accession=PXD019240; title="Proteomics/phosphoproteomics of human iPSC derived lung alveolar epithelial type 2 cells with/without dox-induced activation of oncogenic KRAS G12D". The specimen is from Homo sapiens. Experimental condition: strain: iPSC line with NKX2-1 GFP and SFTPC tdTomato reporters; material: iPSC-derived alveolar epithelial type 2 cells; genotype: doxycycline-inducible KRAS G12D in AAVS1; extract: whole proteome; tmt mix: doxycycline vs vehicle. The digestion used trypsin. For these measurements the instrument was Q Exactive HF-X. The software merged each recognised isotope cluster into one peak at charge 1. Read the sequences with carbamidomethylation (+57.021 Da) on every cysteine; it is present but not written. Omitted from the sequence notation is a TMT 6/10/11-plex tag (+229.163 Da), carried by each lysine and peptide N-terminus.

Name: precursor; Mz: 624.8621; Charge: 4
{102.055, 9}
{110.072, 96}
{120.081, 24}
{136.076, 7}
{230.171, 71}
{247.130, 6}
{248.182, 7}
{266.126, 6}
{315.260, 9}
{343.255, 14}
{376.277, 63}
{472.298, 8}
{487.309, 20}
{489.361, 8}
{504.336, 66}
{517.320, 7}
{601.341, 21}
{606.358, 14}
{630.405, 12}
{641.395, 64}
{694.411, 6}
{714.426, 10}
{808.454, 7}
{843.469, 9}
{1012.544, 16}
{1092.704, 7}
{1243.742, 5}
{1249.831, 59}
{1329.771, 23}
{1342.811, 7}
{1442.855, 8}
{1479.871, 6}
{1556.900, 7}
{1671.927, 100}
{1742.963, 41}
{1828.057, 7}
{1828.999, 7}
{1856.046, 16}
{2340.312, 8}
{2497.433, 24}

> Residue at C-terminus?
Lysine [K].

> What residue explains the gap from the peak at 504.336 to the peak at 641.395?
Peak-to-peak difference 137.059; matches histidine (H), residue mass 137.059.

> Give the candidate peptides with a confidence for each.
IEELEEKLNDALHQK
P(correct): 0.99

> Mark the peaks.
376.277: y1 +K, 504.336: y2 +Q, 641.395: y3 +H, 343.255: b1 +I, 472.298: b2 +E, 601.341: b3 +E, 714.426: b4 +L, 843.469: b5 +E, 1329.771: b7 +EK, 1442.855: b8 +L, 1556.900: b9 +N, 1671.927: b10 +D, 1742.963: b11 +A, 1856.046: b12 +L, 487.309: y2-NH3, 315.260: a1, 1828.057: a12, 266.126: internal HQ, 102.055: Imm-E, 110.072: Imm-H, 230.171: intact tag

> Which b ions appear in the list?
b1, b2, b3, b4, b5, b7, b8, b9, b10, b11 and b12.

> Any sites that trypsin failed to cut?
1, on the C-terminal side of K7.

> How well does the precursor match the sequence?
Referenced to the computed m/z of 624.8624, the error is -0.4 ppm.